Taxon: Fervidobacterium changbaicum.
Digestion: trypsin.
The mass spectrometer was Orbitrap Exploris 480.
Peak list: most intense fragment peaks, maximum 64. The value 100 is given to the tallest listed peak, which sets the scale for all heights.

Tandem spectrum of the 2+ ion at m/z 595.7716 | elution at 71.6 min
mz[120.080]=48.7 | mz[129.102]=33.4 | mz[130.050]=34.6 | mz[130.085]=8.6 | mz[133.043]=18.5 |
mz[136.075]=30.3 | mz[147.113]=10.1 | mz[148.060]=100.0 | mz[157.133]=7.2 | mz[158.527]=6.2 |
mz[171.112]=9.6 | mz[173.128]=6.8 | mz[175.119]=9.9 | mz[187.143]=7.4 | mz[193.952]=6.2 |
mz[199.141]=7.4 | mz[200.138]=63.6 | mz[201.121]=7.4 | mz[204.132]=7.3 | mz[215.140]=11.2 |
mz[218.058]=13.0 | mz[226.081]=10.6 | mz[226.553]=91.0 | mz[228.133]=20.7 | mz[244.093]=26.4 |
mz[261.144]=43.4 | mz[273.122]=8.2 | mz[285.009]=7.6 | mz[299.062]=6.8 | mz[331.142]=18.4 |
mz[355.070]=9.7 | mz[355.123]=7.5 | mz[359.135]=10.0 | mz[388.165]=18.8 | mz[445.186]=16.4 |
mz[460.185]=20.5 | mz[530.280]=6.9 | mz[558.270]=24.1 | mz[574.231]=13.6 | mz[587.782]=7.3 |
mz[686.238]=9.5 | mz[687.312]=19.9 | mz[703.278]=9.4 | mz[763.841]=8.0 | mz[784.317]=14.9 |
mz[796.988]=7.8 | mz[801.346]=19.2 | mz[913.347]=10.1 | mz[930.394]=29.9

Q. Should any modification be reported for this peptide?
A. Yes. On the peptide: carbamidomethylation on C3.

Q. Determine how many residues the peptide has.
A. 10 residues.

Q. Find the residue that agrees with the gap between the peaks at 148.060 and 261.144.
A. A gap of 113.084 fits leucine or isoleucine (L/I), residue mass 113.084.

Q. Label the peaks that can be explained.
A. 148.060 -> y1 +E, 261.144 -> y2 +L, 228.133 -> b2 +NI, 388.165 -> b3 +C(+57.02), 445.186 -> b4 +G, 558.270 -> b5 +L, 687.312 -> b6 +E, 801.346 -> b7 +N, 930.394 -> b8 +E, 130.050 -> y1-H2O, 784.317 -> b7-NH3, 200.138 -> a2, 171.112 -> int(GL), 218.058 -> int(C(+57.02)G), 226.081 -> int(EN-H2O), 244.093 -> int(EN), 331.142 -> int(IC(+57.02)G), 460.185 -> int(C(+57.02)GLE), 133.043 -> imm. C(cam)

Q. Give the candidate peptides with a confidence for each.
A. NIC(+57.02)GLENELE
Confidence: 99%
Next best: none in contention

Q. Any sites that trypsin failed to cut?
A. It has none.

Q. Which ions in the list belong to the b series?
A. b2, b3, b4, b5, b6, b7 and b8.